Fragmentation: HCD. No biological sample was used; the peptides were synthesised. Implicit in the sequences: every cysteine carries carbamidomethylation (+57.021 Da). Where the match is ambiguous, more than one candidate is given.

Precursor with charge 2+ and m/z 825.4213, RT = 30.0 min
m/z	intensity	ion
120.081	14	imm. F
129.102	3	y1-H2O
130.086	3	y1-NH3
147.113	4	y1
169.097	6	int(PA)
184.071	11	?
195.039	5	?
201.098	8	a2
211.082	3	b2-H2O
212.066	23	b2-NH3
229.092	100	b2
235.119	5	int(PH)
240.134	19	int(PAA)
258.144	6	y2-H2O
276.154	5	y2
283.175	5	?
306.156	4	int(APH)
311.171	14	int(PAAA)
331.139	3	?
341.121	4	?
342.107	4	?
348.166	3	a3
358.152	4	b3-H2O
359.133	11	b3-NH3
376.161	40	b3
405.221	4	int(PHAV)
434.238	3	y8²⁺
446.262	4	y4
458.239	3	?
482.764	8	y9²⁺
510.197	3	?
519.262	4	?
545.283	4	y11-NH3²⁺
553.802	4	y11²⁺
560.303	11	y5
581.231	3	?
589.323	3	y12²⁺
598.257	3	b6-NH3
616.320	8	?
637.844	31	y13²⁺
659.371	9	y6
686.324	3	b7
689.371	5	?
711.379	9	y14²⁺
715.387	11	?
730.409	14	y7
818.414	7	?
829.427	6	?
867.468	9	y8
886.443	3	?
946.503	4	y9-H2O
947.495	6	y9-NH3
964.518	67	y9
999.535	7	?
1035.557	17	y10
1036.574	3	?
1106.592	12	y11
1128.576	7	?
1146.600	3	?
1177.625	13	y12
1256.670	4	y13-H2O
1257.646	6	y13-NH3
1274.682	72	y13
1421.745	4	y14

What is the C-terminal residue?
Lysine, symbol K.

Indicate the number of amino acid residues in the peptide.
16 residues.

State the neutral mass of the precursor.
The expression (m/z − 1.00728) × 2 evaluates to 1648.828 Da.

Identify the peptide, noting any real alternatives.
NNFPAAAPHAVNGLEK
Probability correct: 99%

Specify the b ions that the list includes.
b2, b3 and b7.

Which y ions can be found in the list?
y1, y2, y4, y5, y6, y7, y8, y9, y10, y11, y12, y13 and y14.

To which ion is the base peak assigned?
That peak, m/z 229.092, is b2: the first 2 residues (NN), charge 1+.

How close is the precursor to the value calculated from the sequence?
Theoretical m/z = 825.4234, thus error = -2.5 ppm.